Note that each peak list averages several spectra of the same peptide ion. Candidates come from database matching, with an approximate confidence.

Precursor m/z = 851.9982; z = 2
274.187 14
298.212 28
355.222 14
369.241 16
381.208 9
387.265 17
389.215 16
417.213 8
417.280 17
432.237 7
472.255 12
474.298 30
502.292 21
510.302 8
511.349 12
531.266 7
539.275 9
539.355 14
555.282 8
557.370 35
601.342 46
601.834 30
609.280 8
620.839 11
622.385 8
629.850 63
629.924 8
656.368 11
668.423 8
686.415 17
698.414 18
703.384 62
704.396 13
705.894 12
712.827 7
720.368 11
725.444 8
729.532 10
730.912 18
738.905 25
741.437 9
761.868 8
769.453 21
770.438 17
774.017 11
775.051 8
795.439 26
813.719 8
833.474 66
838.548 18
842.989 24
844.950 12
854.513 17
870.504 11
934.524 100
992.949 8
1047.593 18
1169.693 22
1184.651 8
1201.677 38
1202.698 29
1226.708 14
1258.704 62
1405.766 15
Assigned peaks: 274.19 (y2 +VR), 387.27 (y3 +L), 557.37 (y5 +GL), 686.42 (y6 +E), 833.47 (y7 +F), 934.52 (y8 +T), 1047.59 (y9 +I), 1201.68 (y11 +PG), 601.34 (y11++), 1258.70 (y12 +G), 629.85 (y12++), 1405.77 (y13 +F), 703.38 (y13++), 738.91 (y14++ +A), 795.44 (y15++ +L), 298.21 (b3 +ILA), 502.29 (b5 +FG), 656.37 (b7 +PG), 769.45 (b8 +I), 870.50 (b9 +T), 1184.65 (y11-NH3), 620.84 (y12-H2O++), 474.30 (a5), 842.99 (prec-H2O++), 389.22 (int. LAFG), 601.83 (y11++ iso1), 1202.70 (y11 iso1)
Match: ILAFGPGITFEGLLVR
Conf.: confident, 99%
Modified residues: none
Matched intensity: 67%
Backbone bonds with an ion: 12 of 15
Residues whose order the peaks leave open: P6-G7, G12-L13, V15-R16

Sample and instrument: Species sampled: Zea mays. Fragmentation | CID.